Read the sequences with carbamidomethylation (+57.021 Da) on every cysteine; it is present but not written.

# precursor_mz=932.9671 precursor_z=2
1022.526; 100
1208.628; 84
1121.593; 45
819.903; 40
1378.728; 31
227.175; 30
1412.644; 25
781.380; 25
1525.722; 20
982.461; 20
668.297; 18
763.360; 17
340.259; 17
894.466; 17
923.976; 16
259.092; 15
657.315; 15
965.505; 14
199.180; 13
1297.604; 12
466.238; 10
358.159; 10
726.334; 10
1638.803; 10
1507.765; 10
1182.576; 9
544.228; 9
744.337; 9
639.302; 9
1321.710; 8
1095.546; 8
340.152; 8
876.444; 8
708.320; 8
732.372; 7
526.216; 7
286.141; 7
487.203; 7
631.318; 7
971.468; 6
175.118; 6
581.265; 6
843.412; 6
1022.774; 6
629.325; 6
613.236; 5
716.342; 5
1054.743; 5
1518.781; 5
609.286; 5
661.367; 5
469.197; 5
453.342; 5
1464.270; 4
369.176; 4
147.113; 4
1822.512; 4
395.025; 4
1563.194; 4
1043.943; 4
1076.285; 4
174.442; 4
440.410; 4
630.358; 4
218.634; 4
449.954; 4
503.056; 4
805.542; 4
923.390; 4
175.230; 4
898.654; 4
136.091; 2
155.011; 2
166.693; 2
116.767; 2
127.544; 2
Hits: {"EEVEGISVGAILSDYQR": "almost certain"}
Modified residues: none
Monoisotopic mass: 1863.9214 Da
Share of listed intensity explained: 66%
Bond coverage: 14 of 16
Stretches of unproven order: Y15-Q16
Annotated peaks: y1 (175.118) | y3 (466.238) | y4 (581.265) | y5 (668.297) | y6 (781.380) | y7 (894.466) | y8 (965.505) | y9 (1022.526) | y10 (1121.593) | y11 (1208.628) | y12 (1321.710) | y12++ (661.367) | y13 (1378.728) | y14 (1507.765) | b2 (259.092) | b3 (358.159) | b4 (487.203) | b5 (544.228) | b6 (657.315) | b7 (744.337) | b8 (843.412) | b10 (971.468) | y6-H2O (763.360) | y7-H2O (876.444) | b3-H2O (340.152) | b4-H2O (469.197) | b5-H2O (526.216) | b6-H2O (639.302) | b7-H2O (726.334) | a7 (716.342) | precursor-H2O++ (923.976) | int IL-CO (199.180) | int IL (227.175) | int VEG (286.141)

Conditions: Sample details: run type: standard. The fragmentation method was HCD. Source: synthetic peptides.